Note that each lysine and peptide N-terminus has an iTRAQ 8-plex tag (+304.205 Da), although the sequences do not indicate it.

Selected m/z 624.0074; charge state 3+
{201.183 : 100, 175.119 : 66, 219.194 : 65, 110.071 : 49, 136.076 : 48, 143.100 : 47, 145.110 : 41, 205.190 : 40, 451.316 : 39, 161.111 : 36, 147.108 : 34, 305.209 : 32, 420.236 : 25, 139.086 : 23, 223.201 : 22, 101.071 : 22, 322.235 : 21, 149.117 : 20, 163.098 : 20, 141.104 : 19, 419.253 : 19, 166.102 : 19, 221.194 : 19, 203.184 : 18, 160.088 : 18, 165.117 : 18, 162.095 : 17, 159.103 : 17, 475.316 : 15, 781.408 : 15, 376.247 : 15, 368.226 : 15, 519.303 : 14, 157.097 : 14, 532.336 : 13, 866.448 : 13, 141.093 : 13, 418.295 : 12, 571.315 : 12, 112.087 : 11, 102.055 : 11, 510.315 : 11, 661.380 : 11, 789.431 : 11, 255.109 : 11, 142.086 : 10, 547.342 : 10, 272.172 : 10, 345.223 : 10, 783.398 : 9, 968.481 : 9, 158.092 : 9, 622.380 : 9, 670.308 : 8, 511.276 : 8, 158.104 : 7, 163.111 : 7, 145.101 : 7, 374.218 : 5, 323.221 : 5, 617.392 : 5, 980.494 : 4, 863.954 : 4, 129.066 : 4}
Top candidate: NLEQISEQIHAQR
Probability correct: 0.99
Chemical formula: C72[13C]7H132N25[15N]O26
Monoisotopic mass: 1869.0011 Da
Order not shown by the fragments: S6-I9, A11-Q12
Annotation: 101.07: immonium Q; 102.06: immonium E; 110.07: immonium H; 112.09: immonium R-NH3; 158.09: y1-NH3; 175.12: y1; 305.21: tag ion; 374.22: y3; 419.25: b1; 511.28: y4; 532.34: b2; 661.38: b3; 789.43: b4; 968.48: y8

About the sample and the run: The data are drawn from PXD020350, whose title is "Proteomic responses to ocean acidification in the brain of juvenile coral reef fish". The analysed material came from Acanthochromis polyacanthus. Sample conditions: material: whole brain; time: juvenile, 5 weeks old; extract: protein, tryptic peptides, SCX fractionated; mixed channels: control and elevated CO2 (short-term, long-term, inter-generational) for sensitive and tolerant parental phenotypes. Peptides were generated by digestion with trypsin. The peptides were measured on Q Exactive HF.